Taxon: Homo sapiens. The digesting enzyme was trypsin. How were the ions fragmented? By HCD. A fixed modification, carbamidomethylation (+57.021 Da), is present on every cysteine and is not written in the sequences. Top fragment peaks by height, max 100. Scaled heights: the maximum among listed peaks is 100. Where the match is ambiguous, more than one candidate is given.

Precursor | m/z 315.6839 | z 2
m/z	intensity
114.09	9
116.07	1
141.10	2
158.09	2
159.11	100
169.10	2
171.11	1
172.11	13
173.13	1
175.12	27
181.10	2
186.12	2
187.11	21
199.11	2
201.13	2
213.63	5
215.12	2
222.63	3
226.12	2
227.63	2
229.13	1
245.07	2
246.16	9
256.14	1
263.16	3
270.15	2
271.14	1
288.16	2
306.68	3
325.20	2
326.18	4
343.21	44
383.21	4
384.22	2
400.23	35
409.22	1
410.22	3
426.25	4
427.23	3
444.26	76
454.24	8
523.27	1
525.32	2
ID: SVTPAR (strong)
Precursor mass error: +5.7 ppm
Cleavages seen: 4 of 5
Observed mass: 629.353 Da
Order taken from the database: S1-V2
Identified fragments: 158.09 [y1-NH3+]; 159.11 [a2+]; 169.10 [b2-H2O+]; 171.11 [TP-CO internal]; 175.12 [y1+]; 181.10 [TP-H2O internal]; 187.11 [b2+]; 199.11 [TP internal]; 201.13 [VT internal]; 213.63 [y4-H2O++]; 222.63 [y4++]; 229.13 [y2-NH3+]; 246.16 [y2+]; 263.16 [y5-H2O++]; 270.15 [b3-H2O+]; 288.16 [b3+]; 306.68 [p-H2O++]; 325.20 [y3-H2O+]; 326.18 [y3-NH3+]; 343.21 [y3+]; 426.25 [y4-H2O+]; 427.23 [y4-NH3+]; 444.26 [y4+]; 525.32 [y5-H2O+]